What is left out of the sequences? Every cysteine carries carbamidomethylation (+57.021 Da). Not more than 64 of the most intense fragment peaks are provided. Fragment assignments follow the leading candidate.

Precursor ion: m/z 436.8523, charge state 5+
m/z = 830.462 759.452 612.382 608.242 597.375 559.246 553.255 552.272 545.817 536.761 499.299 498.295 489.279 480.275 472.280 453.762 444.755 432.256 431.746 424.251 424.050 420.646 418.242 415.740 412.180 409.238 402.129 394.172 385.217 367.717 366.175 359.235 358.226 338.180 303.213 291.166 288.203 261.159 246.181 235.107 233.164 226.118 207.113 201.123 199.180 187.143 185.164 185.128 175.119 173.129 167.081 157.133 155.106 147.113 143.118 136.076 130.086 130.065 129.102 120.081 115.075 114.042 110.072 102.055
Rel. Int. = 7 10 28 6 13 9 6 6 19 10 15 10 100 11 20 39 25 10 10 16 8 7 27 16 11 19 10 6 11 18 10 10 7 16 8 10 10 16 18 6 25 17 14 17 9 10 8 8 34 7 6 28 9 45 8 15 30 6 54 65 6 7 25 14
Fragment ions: 147.113 y1 | 246.181 y2 | 358.226 y6^2 | 830.462 y7 | 415.740 y7^2 | 472.280 y8^2 | 385.217 b3 | 498.295 b4 | 597.375 b5 | 367.717 b6^2 | 418.242 b7^2 | 453.762 b8^2 | 489.279 b9^2 | 545.817 b10^2 | 129.102 y1-H2O | 130.086 y1-NH3 | 409.238 b7-H2O^2 | 444.755 b8-H2O^2 | 480.275 b9-H2O^2 | 424.050 prec-CH4SO^5 | 157.133 int(AL-CO) | 185.128 int(AL) | 338.180 int(VHT) | 110.072 imm(H) | 424.251 prec-CH4SO^5 M+1
Candidates:
- RLDLVHTAALM[+15.9949]LDKNNLVK [99%]
Mods: oxidation on M11; Elemental formula: C95H166N28O28S; Theoretical neutral mass: 2179.2147 Da; Matched intensity: 55%

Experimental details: Source organism: Homo sapiens. The sample: strain: primary erythroid progenitor (CFU-E) cells; material: whole cell lysate; clinical group: healthy donor; treatment: unstimulated, growth factor deprived; method: label-free LC-MS/MS, Q Exactive. Protease: trypsin. Fragmented using HCD.